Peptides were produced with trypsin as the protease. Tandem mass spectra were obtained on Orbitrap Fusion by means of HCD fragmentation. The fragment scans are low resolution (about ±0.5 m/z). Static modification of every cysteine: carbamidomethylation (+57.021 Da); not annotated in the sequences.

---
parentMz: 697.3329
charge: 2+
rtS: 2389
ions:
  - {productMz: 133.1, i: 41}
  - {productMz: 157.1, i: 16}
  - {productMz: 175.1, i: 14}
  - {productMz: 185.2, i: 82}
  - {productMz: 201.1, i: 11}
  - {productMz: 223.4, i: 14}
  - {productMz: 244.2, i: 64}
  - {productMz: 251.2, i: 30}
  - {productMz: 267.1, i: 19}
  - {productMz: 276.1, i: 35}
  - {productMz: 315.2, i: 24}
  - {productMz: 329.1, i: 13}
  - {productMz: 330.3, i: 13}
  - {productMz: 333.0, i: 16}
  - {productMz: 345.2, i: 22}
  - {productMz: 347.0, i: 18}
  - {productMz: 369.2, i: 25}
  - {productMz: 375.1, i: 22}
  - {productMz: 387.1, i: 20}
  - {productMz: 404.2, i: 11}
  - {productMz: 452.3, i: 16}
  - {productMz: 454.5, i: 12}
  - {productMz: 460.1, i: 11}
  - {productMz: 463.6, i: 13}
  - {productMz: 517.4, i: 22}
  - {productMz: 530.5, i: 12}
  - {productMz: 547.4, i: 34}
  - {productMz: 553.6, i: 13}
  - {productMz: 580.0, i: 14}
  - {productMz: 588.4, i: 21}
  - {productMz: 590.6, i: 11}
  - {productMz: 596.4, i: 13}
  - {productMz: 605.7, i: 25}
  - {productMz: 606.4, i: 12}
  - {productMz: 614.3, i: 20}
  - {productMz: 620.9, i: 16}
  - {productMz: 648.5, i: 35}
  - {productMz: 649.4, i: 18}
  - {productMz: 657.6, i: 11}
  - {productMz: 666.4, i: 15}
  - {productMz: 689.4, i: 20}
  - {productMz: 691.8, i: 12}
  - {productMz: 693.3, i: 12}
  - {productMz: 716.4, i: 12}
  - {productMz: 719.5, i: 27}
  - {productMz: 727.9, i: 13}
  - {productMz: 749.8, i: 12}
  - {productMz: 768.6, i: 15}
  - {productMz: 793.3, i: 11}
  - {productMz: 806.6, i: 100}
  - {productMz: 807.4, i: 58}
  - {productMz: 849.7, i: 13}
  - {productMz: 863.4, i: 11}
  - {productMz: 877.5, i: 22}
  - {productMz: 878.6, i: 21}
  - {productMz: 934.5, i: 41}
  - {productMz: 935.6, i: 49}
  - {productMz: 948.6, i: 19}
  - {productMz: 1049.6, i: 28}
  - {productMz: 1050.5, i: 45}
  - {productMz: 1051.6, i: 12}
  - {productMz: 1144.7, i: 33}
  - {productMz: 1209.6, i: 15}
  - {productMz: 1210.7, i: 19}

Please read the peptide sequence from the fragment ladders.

The precursor ion at m/z 697.3329 carries charge 2+, so its neutral mass is 1392.651 Da.

The y ladder begins at 19.018 (water plus a proton) and is read from the C-terminus:
y1 175.1: +156.1 = R
y? 547.4: +372.3 = a gap consistent with W + W
y? 648.5: +101.1 = T
y? 719.5: +71.0 = A
y? 806.6: +87.1 = S
y? 877.5: +70.9 = A
y? 934.5: +57.0 = G
y? 1049.6: +115.1 = D
y? 1209.6: +160.0 = C(+57.02)
From the end of the y ladder to the whole peptide (MH+): 184.1 = a gap that fits A + L/I, or P + S (order open)

The b series is read from the N-terminus and starts from a proton (1.007):
b2 185.2: +184.2 = a gap that fits A + L/I, or P + S (order open)
b3 345.2: +160.0 = C(+57.02)
b5 517.4: +172.2 = a gap that fits A + T, or D + G (order open)
b6 588.4: +71.0 = A

Together the steps give {184.2}CDGASAT{372.3}R, with each open stretch written as its mass.

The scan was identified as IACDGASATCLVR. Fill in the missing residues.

- IA: calculated 184.121, observed 184.2
- C[Carbamidomethyl]LV: calculated 372.183, observed 372.3
Whole peptide: calculated 1392.649 Da, measured 1392.651.

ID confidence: confident
Ions assigned: 157.1 [a2 or y1-H2O], 175.1 [y1], 185.2 [b2], 345.2 [b3], 517.4 [b5], 547.4 [y4], 588.4 [b6], 605.7 [y11++], 648.5 [y5], 649.4 [y5 M+1], 719.5 [y6], 806.6 [y7], 807.4 [y7 M+1], 877.5 [y8], 934.5 [y9], 1049.6 [y10], 1209.6 [y11]